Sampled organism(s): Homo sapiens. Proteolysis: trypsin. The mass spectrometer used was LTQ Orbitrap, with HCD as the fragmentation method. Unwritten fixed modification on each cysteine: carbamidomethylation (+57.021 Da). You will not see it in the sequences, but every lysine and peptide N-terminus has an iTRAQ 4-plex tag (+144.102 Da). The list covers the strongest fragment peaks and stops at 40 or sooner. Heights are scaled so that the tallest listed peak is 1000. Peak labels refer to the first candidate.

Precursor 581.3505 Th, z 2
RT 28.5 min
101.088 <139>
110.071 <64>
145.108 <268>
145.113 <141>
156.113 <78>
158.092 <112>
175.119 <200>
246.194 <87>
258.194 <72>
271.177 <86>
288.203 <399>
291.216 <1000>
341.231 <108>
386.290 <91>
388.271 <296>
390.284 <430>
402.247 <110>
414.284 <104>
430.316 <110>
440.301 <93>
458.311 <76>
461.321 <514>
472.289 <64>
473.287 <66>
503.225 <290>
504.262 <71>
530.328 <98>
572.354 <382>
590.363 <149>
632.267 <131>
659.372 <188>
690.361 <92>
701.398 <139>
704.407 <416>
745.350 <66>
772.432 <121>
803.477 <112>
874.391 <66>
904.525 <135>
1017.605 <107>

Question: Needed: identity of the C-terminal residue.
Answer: That is lysine (K).

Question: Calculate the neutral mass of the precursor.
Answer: That works out to 1160.686 Da: (m/z − 1.00728) × 2.

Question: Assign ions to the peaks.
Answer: 291.216 = y1 | 390.284 = y2 | 461.321 = y3 | 590.363 = y4 | 704.407 = y5 | 803.477 = y6 | 904.525 = y7 | 258.194 = b1 | 458.311 = b3 | 572.354 = b4 | 701.398 = b5 | 772.432 = b6 | 341.231 = b2-H2O | 440.301 = b3-H2O | 430.316 = a3

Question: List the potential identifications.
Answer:
1) LTVNEAVK: 0.90

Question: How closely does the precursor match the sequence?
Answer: Since the calculated m/z is 581.3577, the error works out to -12.4 ppm.

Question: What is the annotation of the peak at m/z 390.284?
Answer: The ion y2 gives the peak at m/z 390.284; it corresponds to the last 2 residues (VK), charge 1+.

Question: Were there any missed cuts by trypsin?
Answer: It has none.

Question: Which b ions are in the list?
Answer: b1, b3, b4, b5 and b6.